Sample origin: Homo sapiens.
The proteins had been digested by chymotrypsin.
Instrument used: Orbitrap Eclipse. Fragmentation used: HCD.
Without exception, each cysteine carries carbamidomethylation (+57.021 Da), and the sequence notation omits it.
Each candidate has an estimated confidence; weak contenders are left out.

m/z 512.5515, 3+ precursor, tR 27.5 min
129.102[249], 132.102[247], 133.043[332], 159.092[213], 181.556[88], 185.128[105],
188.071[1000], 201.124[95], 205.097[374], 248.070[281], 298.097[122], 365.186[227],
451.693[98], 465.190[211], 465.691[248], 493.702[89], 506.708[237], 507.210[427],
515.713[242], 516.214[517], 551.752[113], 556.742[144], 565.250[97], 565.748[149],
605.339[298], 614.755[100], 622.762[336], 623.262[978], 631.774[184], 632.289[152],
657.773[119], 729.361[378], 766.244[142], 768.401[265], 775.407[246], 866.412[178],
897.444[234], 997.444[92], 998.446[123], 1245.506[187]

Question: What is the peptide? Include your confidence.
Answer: SCMHRQETVDCL, probability 99%

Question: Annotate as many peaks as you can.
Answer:
m/z 132.102: y1
m/z 133.043: Imm-C(cam)
m/z 248.070: b2
m/z 465.190: b7++
m/z 465.691: b7++ 13C
m/z 506.708: b8-H2O++
m/z 515.713: b8++
m/z 565.250: b9++
m/z 622.762: b10++

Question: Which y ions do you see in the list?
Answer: y1.

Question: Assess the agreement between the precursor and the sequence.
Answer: Theory gives m/z 512.5515; the error is then 0.0 ppm.

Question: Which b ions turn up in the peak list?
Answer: b2, b7, b8, b9 and b10.